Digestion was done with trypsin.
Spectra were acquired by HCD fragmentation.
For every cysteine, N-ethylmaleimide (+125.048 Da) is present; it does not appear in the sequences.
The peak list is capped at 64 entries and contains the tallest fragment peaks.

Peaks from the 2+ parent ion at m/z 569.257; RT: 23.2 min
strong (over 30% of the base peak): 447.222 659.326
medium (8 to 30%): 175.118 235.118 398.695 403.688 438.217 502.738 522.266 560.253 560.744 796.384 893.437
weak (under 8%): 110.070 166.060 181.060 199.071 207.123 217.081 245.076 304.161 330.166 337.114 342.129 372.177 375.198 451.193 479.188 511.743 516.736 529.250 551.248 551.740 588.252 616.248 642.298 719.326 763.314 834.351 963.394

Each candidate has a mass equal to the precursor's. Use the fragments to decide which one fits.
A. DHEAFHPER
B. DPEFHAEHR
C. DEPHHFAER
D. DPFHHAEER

Option C: DEPHHFAER. Tally of matched b and y ions: 5 for A, 6 for B, 18 for C and 5 for D.

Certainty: 0.99
Fragment matches: 110.070 (imm H); 175.118 (y1+); 207.123 (PH-CO internal); 217.081 (a2+); 235.118 (PH internal); 245.076 (b2+); 304.161 (y2+); 330.166 (y5++); 342.129 (b3+); 372.177 (PHH internal); 375.198 (y3+); 398.695 (y6++); 438.217 (y7-H2O++); 447.222 (y7++); 451.193 (a4+); 479.188 (b4+); 502.738 (y8-H2O++); 511.743 (y8++); 522.266 (y4+); 560.253 (precursor-H2O++); 560.744 (precursor-NH3++); 588.252 (a5+); 616.248 (b5+); 642.298 (y5-NH3+); 659.326 (y5+); 719.326 (PHHFAE internal); 763.314 (b6+); 796.384 (y6+); 834.351 (b7+); 893.437 (y7+); 963.394 (b8+)